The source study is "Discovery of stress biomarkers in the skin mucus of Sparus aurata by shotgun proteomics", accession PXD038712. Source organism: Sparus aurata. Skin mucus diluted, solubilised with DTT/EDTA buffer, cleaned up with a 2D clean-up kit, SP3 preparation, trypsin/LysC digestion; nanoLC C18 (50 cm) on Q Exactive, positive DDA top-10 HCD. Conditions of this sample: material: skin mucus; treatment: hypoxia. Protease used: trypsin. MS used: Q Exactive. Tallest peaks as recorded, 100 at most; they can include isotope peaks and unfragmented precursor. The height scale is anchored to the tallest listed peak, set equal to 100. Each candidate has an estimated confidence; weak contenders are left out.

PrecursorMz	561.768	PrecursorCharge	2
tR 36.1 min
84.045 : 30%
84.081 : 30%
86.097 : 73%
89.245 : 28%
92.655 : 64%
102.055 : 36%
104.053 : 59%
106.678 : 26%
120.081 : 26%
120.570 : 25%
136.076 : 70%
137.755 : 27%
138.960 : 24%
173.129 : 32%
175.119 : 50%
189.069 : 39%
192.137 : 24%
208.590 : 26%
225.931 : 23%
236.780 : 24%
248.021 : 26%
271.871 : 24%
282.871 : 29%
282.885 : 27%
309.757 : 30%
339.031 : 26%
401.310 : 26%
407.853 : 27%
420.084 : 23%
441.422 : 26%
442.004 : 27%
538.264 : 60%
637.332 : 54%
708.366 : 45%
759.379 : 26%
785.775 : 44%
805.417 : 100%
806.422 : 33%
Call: MGEPAVYAER - confident, 99%
Chemical formula: C48H75N13O16S | Calculated mass: 1121.5175 Da | Cleavages seen: 6 of 9 | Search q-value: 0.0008 | Protein match: Testin (TES, A0A671V1X9) | Taxon: Sparus aurata
Interpreted peaks: 805.42: y7 | 136.08: Imm-Y | 538.26: y4 | 104.05: Imm-M | 637.33: y5 | 175.12: y1 | 708.37: y6 | 189.07: b2 | 102.06: Imm-E | 806.42: y7+i | 84.05: Imm-E-H2O